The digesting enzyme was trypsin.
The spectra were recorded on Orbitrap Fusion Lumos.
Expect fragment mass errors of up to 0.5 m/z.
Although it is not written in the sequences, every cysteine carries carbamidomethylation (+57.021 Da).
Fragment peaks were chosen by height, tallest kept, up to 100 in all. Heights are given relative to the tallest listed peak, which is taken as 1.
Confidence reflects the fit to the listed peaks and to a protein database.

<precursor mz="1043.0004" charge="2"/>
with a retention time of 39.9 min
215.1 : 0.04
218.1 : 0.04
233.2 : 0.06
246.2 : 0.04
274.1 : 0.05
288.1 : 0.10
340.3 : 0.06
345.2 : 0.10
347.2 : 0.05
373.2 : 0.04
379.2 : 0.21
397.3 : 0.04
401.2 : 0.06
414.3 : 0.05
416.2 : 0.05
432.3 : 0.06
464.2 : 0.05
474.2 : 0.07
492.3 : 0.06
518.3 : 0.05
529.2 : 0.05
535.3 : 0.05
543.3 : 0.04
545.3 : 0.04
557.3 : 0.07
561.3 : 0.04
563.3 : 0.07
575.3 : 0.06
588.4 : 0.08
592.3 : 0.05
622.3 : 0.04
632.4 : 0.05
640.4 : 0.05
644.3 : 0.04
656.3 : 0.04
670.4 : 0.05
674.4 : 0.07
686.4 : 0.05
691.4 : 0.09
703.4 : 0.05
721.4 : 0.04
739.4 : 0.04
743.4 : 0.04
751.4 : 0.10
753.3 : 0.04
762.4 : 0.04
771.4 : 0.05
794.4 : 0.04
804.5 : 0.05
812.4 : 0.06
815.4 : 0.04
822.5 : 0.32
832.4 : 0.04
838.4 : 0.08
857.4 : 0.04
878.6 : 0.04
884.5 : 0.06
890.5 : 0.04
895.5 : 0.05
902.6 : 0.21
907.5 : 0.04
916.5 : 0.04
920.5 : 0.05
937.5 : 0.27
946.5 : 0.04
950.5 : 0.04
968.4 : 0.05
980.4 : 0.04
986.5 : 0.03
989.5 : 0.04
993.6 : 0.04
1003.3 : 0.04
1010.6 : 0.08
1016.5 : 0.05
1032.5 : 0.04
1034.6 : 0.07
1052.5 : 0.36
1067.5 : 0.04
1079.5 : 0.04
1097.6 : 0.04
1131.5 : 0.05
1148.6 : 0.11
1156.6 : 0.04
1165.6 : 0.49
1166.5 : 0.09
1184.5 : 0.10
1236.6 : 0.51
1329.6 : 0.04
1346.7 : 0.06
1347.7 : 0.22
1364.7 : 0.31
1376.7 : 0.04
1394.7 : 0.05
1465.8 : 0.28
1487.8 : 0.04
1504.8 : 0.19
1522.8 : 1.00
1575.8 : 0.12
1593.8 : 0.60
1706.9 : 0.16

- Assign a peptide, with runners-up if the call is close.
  {"FACLAGTQAIDDAYNWIR": "99%"}

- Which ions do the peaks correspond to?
  288.1 (y2), 379.2 (b3), 464.2 (a4), 492.3 (b4), 535.3 (a5), 545.3 (b5-H2O), 563.3 (b5), 588.4 (y4), 592.3 (a6), 703.4 (b7-H2O), 721.4 (b7), 751.4 (y5), 804.5 (y6-H2O), 822.5 (y6), 832.4 (b8-NH3), 902.6 (b9-H2O), 920.5 (b9), 937.5 (y7), 1016.5 (b10-NH3), 1052.5 (y8), 1131.5 (b11-NH3), 1148.6 (b11), 1165.6 (y9), 1166.5 (y9 13C), 1236.6 (y10), 1346.7 (y11-H2O), 1347.7 (y11-NH3), 1364.7 (y11), 1465.8 (y12), 1504.8 (y13-H2O), 1522.8 (y13), 1575.8 (y14-H2O), 1593.8 (y14), 1706.9 (y15)

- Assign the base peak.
  Ion y13 is the peak at m/z 1522.8: the last 13 residues (GTQAIDDAYNWIR), charge 1+.

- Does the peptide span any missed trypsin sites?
  No, none.

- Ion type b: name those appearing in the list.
  b3, b4, b5, b7, b9 and b11.